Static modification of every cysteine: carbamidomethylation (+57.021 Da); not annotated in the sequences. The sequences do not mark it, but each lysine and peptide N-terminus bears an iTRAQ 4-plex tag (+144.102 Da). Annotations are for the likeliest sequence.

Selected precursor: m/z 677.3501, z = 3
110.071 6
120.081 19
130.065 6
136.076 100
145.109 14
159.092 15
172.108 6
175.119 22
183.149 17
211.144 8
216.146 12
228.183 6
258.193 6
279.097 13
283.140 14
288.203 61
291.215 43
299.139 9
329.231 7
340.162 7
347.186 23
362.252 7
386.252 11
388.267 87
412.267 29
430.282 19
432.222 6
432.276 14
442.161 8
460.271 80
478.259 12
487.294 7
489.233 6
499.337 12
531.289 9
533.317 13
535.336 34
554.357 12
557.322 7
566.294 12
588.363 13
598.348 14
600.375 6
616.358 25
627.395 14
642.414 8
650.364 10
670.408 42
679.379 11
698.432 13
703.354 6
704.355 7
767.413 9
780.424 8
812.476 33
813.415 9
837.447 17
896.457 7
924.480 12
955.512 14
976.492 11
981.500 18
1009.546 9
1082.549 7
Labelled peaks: 175.119: y1 +R, 288.203: y2 +L, 566.294: y4 +YD, 679.379: y5 +I, 780.424: y6 +T, 837.447: y7 +G, 924.480: y8 +S, 981.500: y9 +G, 1082.549: y10 +T, 216.146: b1 +A, 347.186: b2 +M, 460.271: b3 +L, 557.322: b4 +P, 670.408: b5 +L, 432.276: a3, 642.414: a5, 487.294: int(LPLY), 489.233: int(PLYD), 136.076: Y immonium, 145.109: intact tag
Match: AMLPLYDTGSGTIYDLR (very strong, 99%)
Backbone bonds with an ion: 14 of 16; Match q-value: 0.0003; Source protein: D-glucuronyl C5-epimerase (Glce, Q9EPS3); Position in protein: 548-564; Taxon: Mus musculus; Measured neutral mass: 2029.028 Da

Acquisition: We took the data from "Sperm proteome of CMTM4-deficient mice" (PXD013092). Taxon: Mus musculus. The sample: material: sperm; itraq mix: Cmtm4 knockout and wild type. Digestion enzyme: trypsin. Instrument: Q Exactive.